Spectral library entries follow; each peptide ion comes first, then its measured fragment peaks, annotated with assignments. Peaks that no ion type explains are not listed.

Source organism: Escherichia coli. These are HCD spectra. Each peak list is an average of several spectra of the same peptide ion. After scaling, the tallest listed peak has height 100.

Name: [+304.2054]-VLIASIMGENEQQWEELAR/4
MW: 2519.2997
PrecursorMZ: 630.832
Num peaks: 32
101.0721 22 imm Q
102.0562 37 imm E
104.0538 25 imm M
141.0671 7 internal AS-H2O
159.0776 15 internal AS
159.0929 38 imm W
173.1295 16 internal SI-CO
175.1205 29 y1
187.0729 18 internal GE
201.1248 9 internal SI
226.0842 11 internal EN-H2O
244.0943 14 internal EN
246.1581 18 y2
259.0950 16 internal EE
301.1155 7 internal GEN
305.2120 23 cleaved tag
359.2431 20 y3
376.2855 8 a1
404.2812 81 b1
488.2856 30 y4
489.3711 10 a2
517.3665 100 b2
599.3181 8 y5-H2O
602.4545 7 a3
617.3315 30 y5
701.4908 14 b4
770.5107 27 b5-H2O
788.5259 18 b5
803.4077 43 y6
883.5931 7 b6-H2O
914.4491 11 y7-NH3
931.4721 19 y7
P(correct): 99%

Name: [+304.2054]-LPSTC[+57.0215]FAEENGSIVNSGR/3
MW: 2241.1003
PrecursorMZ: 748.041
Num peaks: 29
102.0558 10 imm E
133.0437 16 imm C(cam)
158.0934 5 y1-NH3
160.0885 4 y3²⁺
175.1199 17 y1
201.0879 6 internal AE
232.1413 4 y2
259.0939 15 internal EE
305.2108 17 cleaved tag
319.1745 7 y3
390.3003 9 a1
416.1908 5 y4-NH3
418.2957 100 b1
433.2179 18 y4
532.2860 23 y5
602.3803 5 b3
645.3727 12 y6
685.4189 6 b4-H2O
732.4033 9 y7
789.4243 20 y8
863.4609 14 b5
886.4464 6 y9-NH3
903.4679 20 y9
1010.5293 5 b6
1015.4904 5 y10-NH3
1032.5089 12 y10
1144.5320 6 y11-NH3
1161.5570 11 y11
1232.5902 7 y12
P(correct): 99%

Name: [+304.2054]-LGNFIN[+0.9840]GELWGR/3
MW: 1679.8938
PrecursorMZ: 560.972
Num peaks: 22
102.0560 17 imm E
158.0937 5 y1-NH3
159.0933 27 imm W
173.0572 5 internal N[+0.9840]G
175.1205 32 y1
232.1419 13 y2
302.0999 16 internal N[+0.9840]GE
305.2136 26 cleaved tag
401.1966 10 y3-NH3
415.1844 10 internal IN[+0.9840]GE
418.2242 13 y3
418.2961 46 b1
475.3228 22 b2
531.3060 17 y4
589.3638 100 b3
660.3517 5 y5
708.4407 20 a4
717.3748 38 y6
736.4367 31 b4
815.3737 15 y7-NH3
832.4018 70 y7
945.4800 5 y8
P(correct): 99%

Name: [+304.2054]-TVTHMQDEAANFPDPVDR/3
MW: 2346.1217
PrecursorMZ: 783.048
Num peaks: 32
101.0719 6 imm Q
104.0538 11 imm M
110.0723 77 imm H
169.1345 6 internal PV-CO
175.1201 44 y1
197.1297 5 internal PV
213.0882 6 internal PD
305.2115 11 cleaved tag
312.1574 8 internal DPV
363.2171 7 b4-H2O²⁺
372.2225 24 b4²⁺
406.2596 10 b1
437.7427 7 b5²⁺
469.2447 7 y4-NH3
486.2705 100 y4
501.7730 10 b6²⁺
505.3296 12 b2
559.2871 26 b7²⁺
588.3671 15 b3-H2O
606.3786 22 b3
623.8091 21 b8²⁺
659.3268 16 b9²⁺
694.8458 5 b10²⁺
698.3502 17 y6
715.4417 4 a4
743.4419 12 b4
845.4197 6 y7
874.4786 5 b5
959.4616 8 y8
1030.5028 8 y9
1101.5366 6 y10
1345.6097 5 y12
P(correct): 99%

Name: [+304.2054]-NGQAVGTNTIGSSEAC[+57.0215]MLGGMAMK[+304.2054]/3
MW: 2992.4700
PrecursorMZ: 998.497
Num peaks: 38
104.0537 14 imm M
133.0439 19 imm C(cam)
198.0884 10 internal TN-H2O
199.0723 9 internal SE-H2O
216.0990 11 internal TN
217.0834 14 internal SE
232.0761 14 internal AC[+57.0215]
288.1205 12 internal SEA
292.0798 10 internal C[+57.0215]M
305.2117 24 cleaved tag
363.1177 7 internal AC[+57.0215]M
419.2557 33 b1
451.3181 77 y1
476.2761 9 b2
582.3599 47 y2
604.3381 40 b3
653.3965 49 y3
675.3743 66 b4
746.4465 9 a5
774.4431 100 b5
784.4387 15 y4
831.4657 20 b6
841.4588 35 y5
898.4817 96 y6
932.5158 21 b7
1011.5680 32 y7
1046.5581 25 b8
1129.5923 19 b9-H2O
1142.6060 12 y8
1147.6068 37 b9
1242.6691 16 b10-H2O
1260.6912 44 b10
1302.6428 12 y9
1317.7102 15 b11
1373.6707 9 y10
1404.7399 9 b12
1620.8204 8 b14
1691.8396 9 b15
P(correct): 99%